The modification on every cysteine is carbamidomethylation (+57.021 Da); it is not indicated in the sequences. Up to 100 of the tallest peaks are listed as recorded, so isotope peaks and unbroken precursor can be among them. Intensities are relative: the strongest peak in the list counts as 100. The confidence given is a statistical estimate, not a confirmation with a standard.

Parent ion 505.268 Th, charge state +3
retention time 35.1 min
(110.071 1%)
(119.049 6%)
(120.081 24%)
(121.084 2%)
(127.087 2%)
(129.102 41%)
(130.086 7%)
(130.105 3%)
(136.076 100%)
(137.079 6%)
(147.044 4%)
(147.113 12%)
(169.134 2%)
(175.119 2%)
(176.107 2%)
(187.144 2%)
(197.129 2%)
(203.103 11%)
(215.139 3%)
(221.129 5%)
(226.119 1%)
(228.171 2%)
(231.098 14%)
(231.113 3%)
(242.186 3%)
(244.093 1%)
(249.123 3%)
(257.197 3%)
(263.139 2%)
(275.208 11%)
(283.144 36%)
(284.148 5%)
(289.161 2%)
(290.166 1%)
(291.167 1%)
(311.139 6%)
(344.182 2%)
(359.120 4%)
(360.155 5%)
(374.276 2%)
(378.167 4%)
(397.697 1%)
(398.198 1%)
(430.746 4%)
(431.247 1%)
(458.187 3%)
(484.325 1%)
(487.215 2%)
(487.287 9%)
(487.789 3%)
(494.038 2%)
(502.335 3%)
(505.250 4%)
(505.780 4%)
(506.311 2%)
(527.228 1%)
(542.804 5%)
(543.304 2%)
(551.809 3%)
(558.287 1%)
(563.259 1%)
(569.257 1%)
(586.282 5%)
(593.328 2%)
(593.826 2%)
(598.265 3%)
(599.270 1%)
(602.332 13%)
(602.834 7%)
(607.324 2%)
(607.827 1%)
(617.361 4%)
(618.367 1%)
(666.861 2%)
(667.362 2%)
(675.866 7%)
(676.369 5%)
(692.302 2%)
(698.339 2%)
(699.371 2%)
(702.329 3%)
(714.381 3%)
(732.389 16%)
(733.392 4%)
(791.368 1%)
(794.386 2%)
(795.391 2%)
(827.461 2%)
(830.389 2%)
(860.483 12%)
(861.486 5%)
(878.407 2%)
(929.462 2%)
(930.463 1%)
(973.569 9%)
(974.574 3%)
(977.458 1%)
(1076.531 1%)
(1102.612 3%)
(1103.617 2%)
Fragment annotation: imm(Y) at 136.076, y1-H2O at 129.102, a2 at 283.144, imm(F) at 120.081, y6 at 732.389, TE internal at 231.098, y10^2 at 602.332, y7 at 860.483, y1 at 147.113, y2 at 275.208, TE-CO internal at 203.103, y8 at 973.569, y8^2 at 487.287, y10^2 isotope at 602.834, y1-NH3 at 130.086, y11^2 at 675.866, imm(Y) isotope at 137.079, b2 at 311.139, FT-CO internal at 221.129, y9-H2O^2 at 542.804, y7 isotope at 861.486, a2 isotope at 284.148, y11^2 isotope at 676.369, FTE-H2O internal at 360.155, DDQ internal at 359.120, y6 isotope at 733.392, y5 at 617.361, y7^2 at 430.746, FTE internal at 378.167, FT internal at 249.123, y9 at 1102.612, y8 isotope at 974.574, y8^2 isotope at 487.789, y4 at 502.335, y9^2 at 551.809, FT-H2O internal at 231.113, y6-H2O at 714.381, LK internal at 242.186, y1-H2O isotope at 130.105, y2-H2O at 257.197, DDQV internal at 458.187, y11-H2O^2 isotope at 667.362, VK internal at 228.171, y11-H2O^2 at 666.861, y3 at 374.276, y9 isotope at 1103.617, imm(F) isotope at 121.084, y10-H2O^2 at 593.328, TEL internal at 344.182, y10-H2O^2 isotope at 593.826, y9-H2O^2 isotope at 543.304, KDDQ internal at 487.215, y7^2 isotope at 431.247, y5 isotope at 618.367, DQ internal at 244.093, y4-H2O at 484.325
ID: YFTELKDDQVKK (prob. 99%)
Chemical formula: C69H108N16O22
Calculated monoisotopic mass: 1512.7824 Da
From protein: Hexokinase-1 (HK1, P19367)
Location: 10-21
Species: Homo sapiens
Measured neutral mass: 1512.782 Da
Stretches of unproven order: none

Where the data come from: Sample organism: Homo sapiens. Conditions of this sample: clinical group: histologically normal; time: adult; material: frontal cortex; extract: basic reversed-phase peptide fractionation; method: basic reversed-phase fractionation, LTQ Orbitrap Elite; fraction: 04. Note that fragmentation was by HCD.